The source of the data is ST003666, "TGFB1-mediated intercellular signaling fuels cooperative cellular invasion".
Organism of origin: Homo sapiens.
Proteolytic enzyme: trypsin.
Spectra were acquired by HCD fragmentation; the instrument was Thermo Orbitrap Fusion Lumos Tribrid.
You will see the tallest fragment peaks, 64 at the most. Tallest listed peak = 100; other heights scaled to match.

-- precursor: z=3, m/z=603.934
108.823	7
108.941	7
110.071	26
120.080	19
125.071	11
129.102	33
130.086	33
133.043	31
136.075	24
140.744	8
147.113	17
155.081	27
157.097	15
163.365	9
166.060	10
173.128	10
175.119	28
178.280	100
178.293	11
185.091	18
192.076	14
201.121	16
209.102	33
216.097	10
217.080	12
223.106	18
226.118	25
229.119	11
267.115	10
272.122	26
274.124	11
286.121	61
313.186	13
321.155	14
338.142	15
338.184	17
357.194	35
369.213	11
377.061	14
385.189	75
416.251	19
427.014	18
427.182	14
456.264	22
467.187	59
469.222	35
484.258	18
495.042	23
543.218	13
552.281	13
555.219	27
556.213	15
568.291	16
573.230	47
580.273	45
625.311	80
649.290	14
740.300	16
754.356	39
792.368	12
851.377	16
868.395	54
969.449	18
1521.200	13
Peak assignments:
| m/z | ion |
|---|---|
| 110.071 | Imm-H |
| 133.043 | Imm-C(cam) |
| 136.075 | Imm-Y |
| 175.119 | y1 |
| 209.102 | b2 |
| 321.155 | y2-NH3 |
| 338.142 | b3 |
| 338.184 | y2 |
| 467.187 | b4 |
| 469.222 | y3 |
| 568.291 | y4 |
| 580.273 | b5 |
| 625.311 | y5 |
| 740.300 | b6 |
| 754.356 | y6 |
| 851.377 | y7-NH3 |
| 868.395 | y7 |
| 969.449 | y8 |
Peptide: AHEEIC[Carbamidomethyl]TTNEGVMYR, 99%
Theoretical neutral mass: 1808.7822 Da
Species: Homo sapiens
Observed mass: 1808.780 Da
Specificity: one end was not made by the enzyme